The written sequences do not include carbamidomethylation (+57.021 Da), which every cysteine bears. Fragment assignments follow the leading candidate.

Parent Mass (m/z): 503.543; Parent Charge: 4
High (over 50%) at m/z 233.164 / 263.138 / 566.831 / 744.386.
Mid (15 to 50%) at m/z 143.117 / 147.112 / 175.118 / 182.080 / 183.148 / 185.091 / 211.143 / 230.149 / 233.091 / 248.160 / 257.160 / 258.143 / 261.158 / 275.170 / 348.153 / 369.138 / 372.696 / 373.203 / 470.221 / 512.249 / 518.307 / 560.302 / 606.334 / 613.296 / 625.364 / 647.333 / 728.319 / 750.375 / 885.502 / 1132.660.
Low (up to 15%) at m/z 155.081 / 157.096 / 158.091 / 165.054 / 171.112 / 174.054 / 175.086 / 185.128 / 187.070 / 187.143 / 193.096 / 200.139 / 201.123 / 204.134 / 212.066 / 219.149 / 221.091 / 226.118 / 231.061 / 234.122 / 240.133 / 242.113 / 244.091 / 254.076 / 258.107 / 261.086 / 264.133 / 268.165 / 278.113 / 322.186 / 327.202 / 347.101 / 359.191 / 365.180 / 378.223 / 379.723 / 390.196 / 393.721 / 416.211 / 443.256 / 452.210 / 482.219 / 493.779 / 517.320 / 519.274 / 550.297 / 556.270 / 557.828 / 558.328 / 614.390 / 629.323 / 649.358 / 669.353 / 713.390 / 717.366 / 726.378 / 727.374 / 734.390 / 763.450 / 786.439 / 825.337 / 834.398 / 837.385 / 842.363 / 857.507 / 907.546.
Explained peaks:
mz,ion
143.12,a2
147.11,y1
171.11,b2
230.15,y2-H2O
248.16,y2
378.22,y11^3
518.31,y10^2
556.27,b6
557.83,y11-H2O^2
558.33,y11-H2O^2 iso1
566.83,y11^2
614.39,y6
669.35,b7
907.55,y8
1132.66,y11
Match: VAQGEALPIPGAHRPGLVTK
Reliability: probable
Runners-up: n/a
PTMs: none | Calculated monoisotopic mass: 2010.1374 Da | Matched intensity: 19% | Backbone bonds with an ion: 9 of 19 | Precursor neutral mass: 2010.143 Da | Cleavage: one end was not made by the enzyme | Order taken from the database: V1-A2, Q3-A6, P8-I9, G11-A12, H13-R14, P15-V18

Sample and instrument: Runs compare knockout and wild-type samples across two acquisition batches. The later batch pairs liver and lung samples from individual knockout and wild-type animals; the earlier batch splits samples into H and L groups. Protein digestion was performed with trypsin. Acquired with HCD fragmentation.